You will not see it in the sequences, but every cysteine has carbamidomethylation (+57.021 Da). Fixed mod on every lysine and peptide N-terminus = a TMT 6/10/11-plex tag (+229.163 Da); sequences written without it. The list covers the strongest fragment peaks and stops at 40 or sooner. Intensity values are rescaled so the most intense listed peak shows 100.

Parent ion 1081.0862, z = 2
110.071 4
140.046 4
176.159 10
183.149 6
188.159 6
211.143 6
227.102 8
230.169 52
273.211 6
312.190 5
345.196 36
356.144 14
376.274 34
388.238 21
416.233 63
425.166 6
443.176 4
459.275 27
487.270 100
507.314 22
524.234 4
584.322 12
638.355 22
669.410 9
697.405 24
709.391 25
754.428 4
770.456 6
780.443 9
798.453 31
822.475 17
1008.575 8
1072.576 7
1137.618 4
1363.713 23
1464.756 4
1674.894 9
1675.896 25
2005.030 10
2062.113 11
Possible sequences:
1) DAAPLTPEESVLAMMK (99%)
Molecular formula: C89[13C]8H163N19[15N]2O29S2
Explained intensity: 87%
Protein: C-factor (NEMVEDRAFT_v1g158927, A7RI22)
Protein positions: 213-228
Precursor neutral mass: 2160.158 Da
Order not fixed by the main ion series: P7-E8, S10-V11
Ions assigned: int. PL-CO 183.15; int. PL 211.14; int. PE 227.10; intact tag 230.17; int. PLT 312.19; b(1) 345.20; int. PEE 356.14; y(1) 376.27; a(2) 388.24; b(2) 416.23; int. PEES 443.18; a(3) 459.28; b(3) 487.27; y(2) 507.31; b(4) 584.32; y(3) 638.36; a(5) 669.41; b(5) 697.41; y(4) 709.39; a(6) 770.46; b(6)-H2O 780.44; b(6) 798.45; y(5) 822.48; y(7) 1008.58; precursor-NH3^2 1072.58; y(8) 1137.62; y(10) 1363.71; y(11) 1464.76; y(13) 1674.89

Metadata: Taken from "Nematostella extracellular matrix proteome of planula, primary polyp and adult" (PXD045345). Origin (species): Nematostella vectensis. Sample details: material: decellularized mesoglea (extracellular matrix). The sample was digested using trypsin. These spectra were measured on Q Exactive.